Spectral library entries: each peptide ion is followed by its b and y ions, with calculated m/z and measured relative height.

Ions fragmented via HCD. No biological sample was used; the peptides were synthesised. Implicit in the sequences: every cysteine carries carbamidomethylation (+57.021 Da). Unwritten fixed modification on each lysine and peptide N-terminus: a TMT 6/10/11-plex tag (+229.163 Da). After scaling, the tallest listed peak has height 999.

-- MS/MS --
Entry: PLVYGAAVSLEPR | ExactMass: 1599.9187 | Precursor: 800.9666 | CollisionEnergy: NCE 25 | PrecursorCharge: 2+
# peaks
  175.119;30 [y1]
  272.172;999 [y2]
  401.214;50 [y3]
  440.307;200 [b2]
  514.298;20 [y4]
  539.375;360 [b3]
  601.330;40 [y5]
  700.399;30 [y6]
  702.439;160 [b4]
  759.460;50 [b5]
  771.436;40 [y7]
  830.497;70 [b6]
  842.473;20 [y8]
  899.495;150 [y9]
  901.534;70 [b7]
  1000.603;70 [b8]
  1062.558;180 [y10]
  1161.626;80 [y11]
  1329.762;240 [b11]

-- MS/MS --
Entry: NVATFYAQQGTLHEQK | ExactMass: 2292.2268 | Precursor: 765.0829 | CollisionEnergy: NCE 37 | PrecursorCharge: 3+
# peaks
  344.213;330 [b1]
  376.276;500 [y1]
  385.722;480 [y4++]
  442.264;50 [y5++]
  443.282;310 [b2]
  492.787;20 [y6++]
  504.334;679 [y2]
  514.319;430 [b3]
  521.298;60 [y7++]
  585.327;20 [y8++]
  615.366;819 [b4]
  633.377;939 [y3]
  684.875;30 [y10++]
  762.435;999 [b5]
  766.407;60 [y11++]
  770.436;719 [y4]
  830.936;40 [b13++]
  839.941;10 [y12++]
  883.520;200 [y5]
  890.465;20 [y13++]
  895.457;30 [b14++]
  925.498;589 [b6]
  959.486;20 [b15++]
  984.568;80 [y6]
  996.535;450 [b7]
  1041.589;250 [y7]
  1124.594;190 [b8]
  1169.648;60 [y8]
  1252.652;40 [b9]
  1297.706;30 [y9]
  1309.674;40 [b10]
  1368.743;30 [y10]
  1410.721;50 [b11]
  1523.806;20 [b12]
  1531.807;20 [y11]

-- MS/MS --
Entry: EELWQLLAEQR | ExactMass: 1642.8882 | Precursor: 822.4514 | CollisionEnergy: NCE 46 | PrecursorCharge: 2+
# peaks
  175.119;549 [y1]
  303.178;539 [y2]
  359.213;549 [b1]
  432.220;40 [y3]
  488.255;999 [b2]
  503.257;90 [y4]
  601.339;769 [b3]
  616.341;60 [y5]
  729.425;50 [y6]
  787.419;290 [b4]
  857.484;40 [y7]
  915.477;280 [b5]
  1028.561;50 [b6]
  1043.563;40 [y8]
  1156.647;30 [y9]
  1285.690;20 [y10]
  1469.784;10 [b10]

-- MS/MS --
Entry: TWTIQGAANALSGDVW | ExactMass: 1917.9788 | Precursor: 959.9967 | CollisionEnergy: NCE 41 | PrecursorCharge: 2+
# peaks
  205.097;250 [y1]
  304.166;80 [y2]
  331.218;350 [b1]
  517.297;340 [b2]
  618.345;999 [b3]
  731.429;789 [b4]
  859.488;490 [b5]
  916.509;460 [b6]
  987.546;350 [b7]
  1058.583;180 [b8]
  1172.626;150 [b9]
  1243.663;50 [b10]

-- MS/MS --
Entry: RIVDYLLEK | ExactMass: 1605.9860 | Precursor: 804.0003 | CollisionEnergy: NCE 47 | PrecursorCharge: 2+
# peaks
  357.229;100 [b4++]
  376.276;599 [y1]
  386.271;629 [b1]
  495.303;30 [b6++]
  499.355;100 [b2]
  505.318;180 [y2]
  598.424;230 [b3]
  618.402;160 [y3]
  713.451;999 [b4]
  731.486;80 [y4]
  876.514;70 [b5]
  894.550;100 [y5]
  989.598;40 [b6]
  1102.682;40 [b7]
  1231.725;40 [b8]

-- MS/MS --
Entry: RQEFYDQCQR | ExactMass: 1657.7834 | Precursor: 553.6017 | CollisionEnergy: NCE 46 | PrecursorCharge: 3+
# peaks
  175.119;609 [y1]
  193.639;160 [b1++]
  257.669;100 [b2++]
  303.178;170 [y2]
  322.190;639 [b3++]
  386.271;260 [b1]
  395.724;230 [b4++]
  463.208;120 [y3]
  477.256;130 [b5++]
  514.330;30 [b2]
  534.769;999 [b6++]
  591.267;659 [y4]
  598.799;80 [b7++]
  643.372;120 [b3]
  706.294;330 [y5]
  790.441;60 [b4]
  869.357;210 [y6]
  953.504;20 [b5]
  1016.425;100 [y7]
  1068.531;120 [b6]
  1145.468;40 [y8]
  1273.527;20 [y9]

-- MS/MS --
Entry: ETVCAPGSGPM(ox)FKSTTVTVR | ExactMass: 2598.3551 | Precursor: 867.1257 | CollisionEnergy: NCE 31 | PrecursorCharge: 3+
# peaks
  175.119;500 [y1]
  359.213;500 [b1]
  790.397;999 [b5]
  905.490;999 [y15++]

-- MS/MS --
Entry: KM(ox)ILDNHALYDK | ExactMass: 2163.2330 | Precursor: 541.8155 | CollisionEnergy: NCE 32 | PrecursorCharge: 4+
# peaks
  327.687;20 [y3++]
  367.735;10 [b2++]
  376.276;280 [y1]
  424.277;20 [b3++]
  442.925;639 [b7+++]
  466.604;410 [b8+++]
  480.819;10 [b4++]
  488.277;20 [y6++]
  491.303;300 [y2]
  504.299;120 [b9+++]
  538.333;260 [b5++]
  545.298;60 [y7++]
  558.653;10 [b10+++]
  595.354;999 [b6++]
  596.995;20 [b11+++]
  654.366;619 [y3]
  663.884;150 [b7++]
  699.402;30 [b8++]
  767.450;519 [y4]
  838.487;140 [y5]